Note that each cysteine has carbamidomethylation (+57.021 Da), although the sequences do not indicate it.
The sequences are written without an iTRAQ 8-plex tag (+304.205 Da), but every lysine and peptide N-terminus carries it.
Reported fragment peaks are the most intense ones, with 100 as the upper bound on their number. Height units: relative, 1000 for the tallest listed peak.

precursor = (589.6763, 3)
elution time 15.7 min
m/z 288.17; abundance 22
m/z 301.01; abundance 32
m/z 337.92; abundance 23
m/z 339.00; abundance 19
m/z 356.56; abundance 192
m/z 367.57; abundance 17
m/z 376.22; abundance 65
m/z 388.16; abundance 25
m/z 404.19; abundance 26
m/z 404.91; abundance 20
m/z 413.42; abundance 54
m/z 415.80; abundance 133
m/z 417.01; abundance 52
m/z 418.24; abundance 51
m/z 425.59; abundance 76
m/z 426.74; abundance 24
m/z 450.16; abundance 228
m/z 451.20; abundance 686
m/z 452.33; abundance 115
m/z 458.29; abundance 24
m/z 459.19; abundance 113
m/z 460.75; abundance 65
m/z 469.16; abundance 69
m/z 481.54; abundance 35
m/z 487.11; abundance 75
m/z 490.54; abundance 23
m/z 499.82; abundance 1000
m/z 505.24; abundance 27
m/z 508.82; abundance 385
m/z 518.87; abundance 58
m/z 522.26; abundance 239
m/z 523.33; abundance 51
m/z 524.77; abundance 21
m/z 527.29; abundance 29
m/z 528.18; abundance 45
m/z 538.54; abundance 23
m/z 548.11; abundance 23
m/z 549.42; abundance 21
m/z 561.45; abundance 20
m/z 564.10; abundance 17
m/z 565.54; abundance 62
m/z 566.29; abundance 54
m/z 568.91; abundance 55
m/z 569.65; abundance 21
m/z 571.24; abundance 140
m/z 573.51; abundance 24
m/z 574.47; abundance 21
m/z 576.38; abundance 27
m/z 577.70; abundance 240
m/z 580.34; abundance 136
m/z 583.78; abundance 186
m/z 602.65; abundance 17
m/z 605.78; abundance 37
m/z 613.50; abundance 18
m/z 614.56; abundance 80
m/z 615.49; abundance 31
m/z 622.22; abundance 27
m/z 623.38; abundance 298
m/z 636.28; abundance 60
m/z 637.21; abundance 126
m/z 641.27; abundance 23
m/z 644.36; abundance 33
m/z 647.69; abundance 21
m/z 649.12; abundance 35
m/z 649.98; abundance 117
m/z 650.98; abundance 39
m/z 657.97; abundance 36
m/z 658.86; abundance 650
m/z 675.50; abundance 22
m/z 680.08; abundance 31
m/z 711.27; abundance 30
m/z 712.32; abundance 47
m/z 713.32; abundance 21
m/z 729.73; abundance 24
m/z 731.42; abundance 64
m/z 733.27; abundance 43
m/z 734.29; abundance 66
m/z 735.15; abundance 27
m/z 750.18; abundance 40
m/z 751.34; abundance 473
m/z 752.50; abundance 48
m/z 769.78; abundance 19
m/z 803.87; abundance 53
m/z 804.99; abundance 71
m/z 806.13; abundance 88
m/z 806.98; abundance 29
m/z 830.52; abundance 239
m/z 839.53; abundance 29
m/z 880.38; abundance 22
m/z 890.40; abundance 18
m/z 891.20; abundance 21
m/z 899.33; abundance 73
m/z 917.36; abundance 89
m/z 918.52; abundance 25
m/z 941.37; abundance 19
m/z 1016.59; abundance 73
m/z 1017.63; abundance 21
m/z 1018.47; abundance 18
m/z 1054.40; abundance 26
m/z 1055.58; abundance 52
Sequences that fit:
1) ISPEVSVNDAK (prob. 99%)
Monoisotopic mass: 1766.0035 Da
Precursor mass error: +2.0 ppm
Explained intensity: 57%
Species: Saccharomyces cerevisiae
Residues the ladder does not order: I1-E4
Identified fragments: 415.80: b5²⁺, 450.16: b6-H2O²⁺, 451.20: y1, 452.33: y1 13C, 459.19: b6²⁺, 499.82: b7-H2O²⁺, 508.82: b7²⁺, 522.26: y2, 523.33: y2 13C, 614.56: b9-H2O²⁺, 637.21: y3, 649.98: b10-H2O²⁺, 658.86: b10²⁺, 731.42: b4, 751.34: y4, 752.50: y4 13C, 830.52: b5, 917.36: b6, 918.52: b6 13C, 1016.59: b7, 1017.63: b7 13C

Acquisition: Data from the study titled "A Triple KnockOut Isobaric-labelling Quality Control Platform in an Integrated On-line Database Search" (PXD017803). The sample comes from Saccharomyces cerevisiae. The proteins were cleaved with trypsin. Ion dissociation was performed by CID. Expect fragment mass errors of up to 0.5 m/z.